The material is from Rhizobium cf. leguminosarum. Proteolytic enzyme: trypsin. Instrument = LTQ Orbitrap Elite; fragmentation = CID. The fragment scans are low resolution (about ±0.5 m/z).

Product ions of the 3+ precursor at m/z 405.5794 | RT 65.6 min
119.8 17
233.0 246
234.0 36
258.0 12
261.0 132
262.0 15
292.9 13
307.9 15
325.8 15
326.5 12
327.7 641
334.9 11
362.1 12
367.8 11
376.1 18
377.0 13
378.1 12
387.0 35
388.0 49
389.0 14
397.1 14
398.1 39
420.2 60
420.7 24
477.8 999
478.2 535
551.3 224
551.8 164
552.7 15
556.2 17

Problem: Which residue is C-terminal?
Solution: That is arginine (R).

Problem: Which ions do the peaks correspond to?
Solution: y8^2 at 420.2, y9^2 at 477.8, y10^2 at 551.3, b2 at 261.0, a2 at 233.0

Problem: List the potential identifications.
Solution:
- LFDGLLGVKPR (near certain, 98%)

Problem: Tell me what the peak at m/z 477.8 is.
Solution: The peak at m/z 477.8 is the ion y9^2, which here means the last 9 residues (DGLLGVKPR), charge 2+.

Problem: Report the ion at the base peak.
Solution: That peak, m/z 477.8, is y9^2: the last 9 residues (DGLLGVKPR), charge 2+.